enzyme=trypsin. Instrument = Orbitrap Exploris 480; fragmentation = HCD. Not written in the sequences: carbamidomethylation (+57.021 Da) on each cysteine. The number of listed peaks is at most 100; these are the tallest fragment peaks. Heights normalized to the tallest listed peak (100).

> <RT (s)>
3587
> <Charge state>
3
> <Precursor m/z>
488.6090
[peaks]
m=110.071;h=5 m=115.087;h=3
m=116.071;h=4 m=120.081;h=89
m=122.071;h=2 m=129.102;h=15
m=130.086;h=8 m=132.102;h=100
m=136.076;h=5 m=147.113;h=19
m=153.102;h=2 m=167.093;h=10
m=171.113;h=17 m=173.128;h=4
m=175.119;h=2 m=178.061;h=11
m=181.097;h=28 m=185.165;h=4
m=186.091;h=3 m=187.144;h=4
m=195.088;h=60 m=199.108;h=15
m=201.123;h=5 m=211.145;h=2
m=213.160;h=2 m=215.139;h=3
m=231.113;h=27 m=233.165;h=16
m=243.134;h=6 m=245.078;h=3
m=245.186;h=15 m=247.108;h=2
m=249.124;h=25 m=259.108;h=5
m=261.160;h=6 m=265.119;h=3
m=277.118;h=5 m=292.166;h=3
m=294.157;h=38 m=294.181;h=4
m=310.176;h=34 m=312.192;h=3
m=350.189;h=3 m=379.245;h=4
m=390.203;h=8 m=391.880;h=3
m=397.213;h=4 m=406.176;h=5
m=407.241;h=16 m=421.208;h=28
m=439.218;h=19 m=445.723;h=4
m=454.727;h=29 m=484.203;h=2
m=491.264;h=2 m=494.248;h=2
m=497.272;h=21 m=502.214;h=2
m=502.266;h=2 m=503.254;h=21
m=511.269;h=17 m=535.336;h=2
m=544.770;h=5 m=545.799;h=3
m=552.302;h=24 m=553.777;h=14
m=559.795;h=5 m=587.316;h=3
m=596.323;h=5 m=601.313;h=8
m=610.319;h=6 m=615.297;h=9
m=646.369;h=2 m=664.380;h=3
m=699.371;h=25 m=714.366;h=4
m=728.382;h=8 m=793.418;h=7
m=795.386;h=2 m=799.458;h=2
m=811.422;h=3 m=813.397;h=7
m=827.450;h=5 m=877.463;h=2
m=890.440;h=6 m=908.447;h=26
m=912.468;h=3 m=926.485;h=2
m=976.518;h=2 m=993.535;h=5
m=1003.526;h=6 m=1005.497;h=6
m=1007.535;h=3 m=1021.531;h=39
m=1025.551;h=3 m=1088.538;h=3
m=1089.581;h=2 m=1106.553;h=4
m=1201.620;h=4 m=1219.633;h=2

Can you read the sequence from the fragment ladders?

With a charge of 3+, the precursor at m/z 488.6090 amounts to 1462.805 Da as a neutral molecule.

The b ladder begins at 1.007 (a proton) and is read from the N-terminus:
b2 195.088: +194.081 = possibly G + H
b3 294.157: +99.069 = V
b4 407.241: +113.084 = L/I
b5 535.336: +128.095 = K
b6 664.380: +129.044 = E
b7 793.418: +129.038 = E
b8 908.447: +115.029 = D
b9 1021.531: +113.084 = L/I
b11 1219.633: +198.102 = possibly P + T
Going from the last b ion to the whole peptide (MH+ minus water): 226.17 = tentatively L/I + L/I

Reading, N- to C-terminus: <gap 194.081>VLKEEDL<gap 198.102><gap 226.17> (unresolved stretches are given as masses). Leu and Ile weigh the same, so both are written L.

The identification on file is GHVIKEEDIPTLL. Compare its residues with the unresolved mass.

The gap of 194.081 is GH, calculated 194.080.
The gap of 198.102 is PT, calculated 198.100.
The gap of 226.17 is LL, calculated 226.168.
Calculated mass 1462.803 Da; observed 1462.805 Da.

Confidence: 99%
Annotated peaks: 110.07 is imm. H; 132.10 is y1; 167.09 is a2; 195.09 is b2; 245.19 is y2; 294.16 is b3; 294.18 is internal IPT-H2O; 312.19 is internal IPT; 379.25 is a4; 397.21 is b7²⁺; 407.24 is b4; 445.72 is b8-H2O²⁺; 454.73 is b8²⁺; 502.21 is internal KEED; 502.27 is b9-H2O²⁺; 511.27 is b9²⁺; 535.34 is b5; 559.80 is b10²⁺; 601.31 is b11-H2O²⁺; 610.32 is b11²⁺; 646.37 is b6-H2O; 664.38 is b6; 793.42 is b7; 890.44 is b8-H2O; 908.45 is b8; 993.54 is a9; 1003.53 is b9-H2O; 1021.53 is b9; 1201.62 is b11-H2O; 1219.63 is b11